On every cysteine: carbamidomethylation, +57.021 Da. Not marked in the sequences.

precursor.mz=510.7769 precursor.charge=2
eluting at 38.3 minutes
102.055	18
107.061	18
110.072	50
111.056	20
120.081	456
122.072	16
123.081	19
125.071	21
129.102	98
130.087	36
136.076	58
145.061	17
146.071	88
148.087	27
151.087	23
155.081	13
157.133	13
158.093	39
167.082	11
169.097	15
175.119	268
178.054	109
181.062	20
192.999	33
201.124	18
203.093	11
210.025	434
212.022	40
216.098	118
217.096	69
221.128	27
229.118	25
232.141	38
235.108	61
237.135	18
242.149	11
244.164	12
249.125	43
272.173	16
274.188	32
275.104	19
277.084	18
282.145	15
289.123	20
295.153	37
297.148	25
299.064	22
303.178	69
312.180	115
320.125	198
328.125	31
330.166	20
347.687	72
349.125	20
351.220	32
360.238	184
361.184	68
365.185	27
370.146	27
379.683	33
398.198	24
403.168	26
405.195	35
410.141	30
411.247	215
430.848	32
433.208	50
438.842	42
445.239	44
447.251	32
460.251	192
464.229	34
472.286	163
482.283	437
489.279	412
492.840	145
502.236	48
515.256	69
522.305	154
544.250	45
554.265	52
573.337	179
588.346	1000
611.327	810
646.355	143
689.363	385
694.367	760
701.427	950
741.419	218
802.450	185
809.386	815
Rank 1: DGFLVEGRK (prob. 0.85) / other (prob. 0.15)
Modified residues: none | Calculated monoisotopic mass: 1019.5400 Da | Mass error: -0.7 ppm | Share of listed intensity explained: 31% | Stretches of unproven order: D1-F3, G7-K9
Labelled peaks: 102.055 -> imm E | 120.081 -> imm F | 129.102 -> y1-H2O | 130.087 -> y1-NH3 | 145.061 -> a2 | 320.125 -> b3 | 351.220 -> y6^2+ | 360.238 -> y3 | 433.208 -> b4 | 489.279 -> y4 | 588.346 -> y5 | 701.427 -> y6

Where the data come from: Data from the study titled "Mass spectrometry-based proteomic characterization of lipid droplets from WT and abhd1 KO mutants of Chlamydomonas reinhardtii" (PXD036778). Sample from Chlamydomonas reinhardtii. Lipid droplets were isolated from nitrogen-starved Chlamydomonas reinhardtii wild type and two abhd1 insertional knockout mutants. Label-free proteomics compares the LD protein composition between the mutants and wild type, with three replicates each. Experimental condition: material: isolated lipid droplets; treatment: nitrogen starvation; genotype: abhd1-2 knockout. Peptides were generated by digestion with trypsin. Measured on Q Exactive HF.